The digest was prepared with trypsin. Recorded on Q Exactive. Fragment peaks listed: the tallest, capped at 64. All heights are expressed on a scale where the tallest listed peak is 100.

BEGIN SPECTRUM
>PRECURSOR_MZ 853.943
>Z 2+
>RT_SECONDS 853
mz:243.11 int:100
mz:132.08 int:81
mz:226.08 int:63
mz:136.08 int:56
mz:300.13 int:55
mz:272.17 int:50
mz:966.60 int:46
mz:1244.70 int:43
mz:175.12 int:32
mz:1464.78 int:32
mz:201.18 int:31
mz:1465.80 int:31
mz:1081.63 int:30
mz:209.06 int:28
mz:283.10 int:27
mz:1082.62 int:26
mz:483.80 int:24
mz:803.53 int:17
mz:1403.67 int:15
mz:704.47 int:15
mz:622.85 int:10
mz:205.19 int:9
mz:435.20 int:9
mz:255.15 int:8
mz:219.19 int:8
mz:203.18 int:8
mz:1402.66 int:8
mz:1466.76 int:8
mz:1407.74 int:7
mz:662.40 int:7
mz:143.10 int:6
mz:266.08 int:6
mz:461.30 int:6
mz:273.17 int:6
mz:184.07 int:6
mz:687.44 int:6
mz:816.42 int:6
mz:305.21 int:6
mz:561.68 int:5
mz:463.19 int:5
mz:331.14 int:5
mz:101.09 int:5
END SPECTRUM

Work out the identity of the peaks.
* 136.08 = Y immonium
* 175.12 = y1
* 226.08 = b2-NH3
* 243.11 = b2
* 255.15 = y2-NH3
* 272.17 = y2
* 283.10 = b3-NH3
* 300.13 = b3
* 305.21 = tag ion
* 435.20 = a4
* 463.19 = b4
* 483.80 = y5 2+
* 622.85 = y7 2+
* 687.44 = y3-NH3
* 704.47 = y3
* 803.53 = y4
* 966.60 = y5
* 1081.63 = y6
* 1244.70 = y7
* 1407.74 = y8
* 1464.78 = y9

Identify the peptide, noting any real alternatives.
NQGYYDYVK(itraq8)PR
Probability correct: 99%
Not ruled out: none close

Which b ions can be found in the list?
b2, b3 and b4.